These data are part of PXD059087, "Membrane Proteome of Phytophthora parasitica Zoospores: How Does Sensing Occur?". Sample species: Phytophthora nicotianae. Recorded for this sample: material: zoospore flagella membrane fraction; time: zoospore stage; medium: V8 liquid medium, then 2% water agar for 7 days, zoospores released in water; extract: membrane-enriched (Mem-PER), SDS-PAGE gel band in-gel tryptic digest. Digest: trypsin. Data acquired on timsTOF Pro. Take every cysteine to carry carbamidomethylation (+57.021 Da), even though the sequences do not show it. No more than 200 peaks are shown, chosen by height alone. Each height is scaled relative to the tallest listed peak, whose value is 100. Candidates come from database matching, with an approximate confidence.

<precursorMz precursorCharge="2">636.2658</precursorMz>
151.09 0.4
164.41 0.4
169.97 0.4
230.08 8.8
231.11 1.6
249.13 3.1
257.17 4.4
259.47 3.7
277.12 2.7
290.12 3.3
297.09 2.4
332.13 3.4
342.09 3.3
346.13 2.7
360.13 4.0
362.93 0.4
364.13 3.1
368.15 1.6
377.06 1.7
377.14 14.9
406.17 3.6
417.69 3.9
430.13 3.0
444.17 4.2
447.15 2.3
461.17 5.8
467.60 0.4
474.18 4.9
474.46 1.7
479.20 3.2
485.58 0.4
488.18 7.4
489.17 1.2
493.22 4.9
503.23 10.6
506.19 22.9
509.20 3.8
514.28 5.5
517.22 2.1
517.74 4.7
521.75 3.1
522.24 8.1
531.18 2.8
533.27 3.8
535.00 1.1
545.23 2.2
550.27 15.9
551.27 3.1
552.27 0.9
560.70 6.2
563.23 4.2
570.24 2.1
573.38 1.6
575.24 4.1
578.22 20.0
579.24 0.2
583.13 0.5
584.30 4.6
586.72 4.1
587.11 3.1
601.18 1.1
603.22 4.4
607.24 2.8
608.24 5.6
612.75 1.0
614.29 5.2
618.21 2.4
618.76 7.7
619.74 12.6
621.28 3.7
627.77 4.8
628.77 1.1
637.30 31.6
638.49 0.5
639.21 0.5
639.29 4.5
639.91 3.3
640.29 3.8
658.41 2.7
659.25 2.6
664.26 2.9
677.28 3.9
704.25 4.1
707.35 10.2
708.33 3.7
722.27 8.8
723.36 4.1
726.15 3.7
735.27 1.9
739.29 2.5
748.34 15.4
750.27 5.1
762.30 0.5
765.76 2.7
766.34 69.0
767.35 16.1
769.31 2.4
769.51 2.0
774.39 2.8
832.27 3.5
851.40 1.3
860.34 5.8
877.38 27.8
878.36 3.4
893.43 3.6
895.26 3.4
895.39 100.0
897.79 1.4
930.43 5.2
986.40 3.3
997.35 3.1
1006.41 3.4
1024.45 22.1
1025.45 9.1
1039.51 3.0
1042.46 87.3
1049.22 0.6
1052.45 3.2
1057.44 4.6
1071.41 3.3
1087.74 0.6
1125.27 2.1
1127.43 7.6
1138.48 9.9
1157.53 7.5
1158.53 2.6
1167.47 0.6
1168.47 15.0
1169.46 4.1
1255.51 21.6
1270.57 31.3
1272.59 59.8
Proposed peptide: NDFEESGSMQK
Certainty: confident, 99%
Mods: none
Chemical formula: C51H78N14O22S
Calculated mass: 1270.5136 Da
Precursor mass error: +2.7 ppm
Explained intensity: 45%
Measured neutral mass: 1270.517 Da
Annotation: [(895.39, "y8"), (1042.46, "y9"), (766.34, "y7"), (877.38, "y8-H2O"), (506.19, "b4"), (1024.45, "y9-H2O"), (767.35, "y7 13C"), (550.27, "y5"), (748.34, "y7-H2O"), (377.14, "b3"), (1025.45, "y9-H2O 13C"), (230.08, "b2"), (488.18, "b4-H2O"), (704.25, "b6-H2O"), (878.36, "y8-NH3"), (551.27, "y5 13C"), (277.12, "int(FE)"), (346.13, "int(EES)"), (618.21, "b5-NH3"), (570.24, "y10-H2O^2")]